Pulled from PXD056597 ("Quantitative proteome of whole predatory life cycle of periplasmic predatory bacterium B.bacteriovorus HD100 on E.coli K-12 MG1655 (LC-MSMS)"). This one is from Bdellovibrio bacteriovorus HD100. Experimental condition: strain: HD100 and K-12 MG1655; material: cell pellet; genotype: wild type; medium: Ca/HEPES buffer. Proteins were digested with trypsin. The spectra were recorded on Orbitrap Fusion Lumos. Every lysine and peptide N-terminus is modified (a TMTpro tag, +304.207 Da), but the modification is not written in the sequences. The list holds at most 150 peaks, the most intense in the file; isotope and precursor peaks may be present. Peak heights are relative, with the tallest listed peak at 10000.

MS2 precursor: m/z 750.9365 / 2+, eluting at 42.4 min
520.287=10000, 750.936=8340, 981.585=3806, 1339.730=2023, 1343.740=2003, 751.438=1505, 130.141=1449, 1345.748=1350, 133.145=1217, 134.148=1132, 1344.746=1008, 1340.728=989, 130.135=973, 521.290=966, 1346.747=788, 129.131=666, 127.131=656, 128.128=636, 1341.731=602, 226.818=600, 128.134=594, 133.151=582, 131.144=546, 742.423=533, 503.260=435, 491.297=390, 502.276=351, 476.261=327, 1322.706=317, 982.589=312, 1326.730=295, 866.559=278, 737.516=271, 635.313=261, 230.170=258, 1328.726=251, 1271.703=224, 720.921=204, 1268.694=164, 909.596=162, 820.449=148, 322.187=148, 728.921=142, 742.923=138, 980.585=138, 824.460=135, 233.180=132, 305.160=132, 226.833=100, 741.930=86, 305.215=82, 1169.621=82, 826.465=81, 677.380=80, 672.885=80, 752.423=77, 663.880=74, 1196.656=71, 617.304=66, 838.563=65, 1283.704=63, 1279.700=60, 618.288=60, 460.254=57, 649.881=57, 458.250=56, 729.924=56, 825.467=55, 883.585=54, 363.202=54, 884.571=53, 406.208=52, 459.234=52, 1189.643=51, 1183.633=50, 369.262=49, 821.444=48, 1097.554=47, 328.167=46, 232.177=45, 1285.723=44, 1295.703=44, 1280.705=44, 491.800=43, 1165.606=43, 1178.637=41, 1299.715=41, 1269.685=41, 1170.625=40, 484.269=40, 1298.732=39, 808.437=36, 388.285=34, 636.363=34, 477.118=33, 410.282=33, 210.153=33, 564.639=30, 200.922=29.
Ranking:
* KEDPTFR 0.99
Chemical formula: C55[13C]14H111N13[15N]4O19
Calculated mass: 1499.8593 Da
Mass error: -0.6 ppm
Explained intensity: 71%
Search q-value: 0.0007
Taxon: Bdellovibrio bacteriovorus
Observed mass: 1499.858 Da
Order not shown by the fragments: P4-T5
Matched peaks: 127.131 reporter ion, 128.128 reporter ion, 128.134 reporter ion, 129.131 reporter ion, 130.135 reporter ion, 130.141 reporter ion, 131.144 reporter ion, 133.145 reporter ion, 133.151 reporter ion, 134.148 reporter ion, 305.160 y2-17, 305.215 cleaved tag, 322.187 y2, 406.208 y3-17, 502.276 y4-18, 503.260 y4-17, 520.287 y4, 521.290 y4 13C, 617.304 y5-18, 618.288 y5-17, 635.313 y5, 663.880 b6^2, 737.516 b1, 741.930 prec-18^2, 742.423 prec-17^2, 742.923 prec-17^2 13C, 750.936 prec^2, 751.438 prec^2 13C, 838.563 a2, 866.559 b2, 981.585 b3, 982.589 b3 13C